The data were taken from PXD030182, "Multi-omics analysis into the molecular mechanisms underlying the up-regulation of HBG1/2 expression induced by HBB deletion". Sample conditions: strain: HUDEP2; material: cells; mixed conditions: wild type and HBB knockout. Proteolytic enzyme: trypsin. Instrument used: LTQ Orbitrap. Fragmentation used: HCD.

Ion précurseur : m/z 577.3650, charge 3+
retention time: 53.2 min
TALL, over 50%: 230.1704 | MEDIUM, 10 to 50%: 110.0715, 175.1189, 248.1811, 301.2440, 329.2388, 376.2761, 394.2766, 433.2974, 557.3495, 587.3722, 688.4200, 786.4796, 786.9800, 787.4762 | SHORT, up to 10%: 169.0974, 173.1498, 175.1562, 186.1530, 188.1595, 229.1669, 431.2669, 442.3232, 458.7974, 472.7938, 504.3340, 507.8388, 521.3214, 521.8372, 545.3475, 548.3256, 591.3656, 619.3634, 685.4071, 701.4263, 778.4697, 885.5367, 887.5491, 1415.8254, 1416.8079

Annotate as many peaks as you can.
230.1704: whole tag; 301.2440: a1; 329.2388: b1; 376.2761: y1; 442.3232: b2; 504.3340: y2; 521.8372: b5^2; 557.3495: b3; 587.3722: y6^2; 591.3656: y3; 685.4071: b4; 688.4200: y4; 701.4263: y8^2

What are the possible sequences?
(+229.16)-VLDQK(+229.16)PSQK(+229.16) (0.99)

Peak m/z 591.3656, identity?
The ion at m/z 591.3656 is y3, corresponding to the last 3 residues (SQK), charge 1+.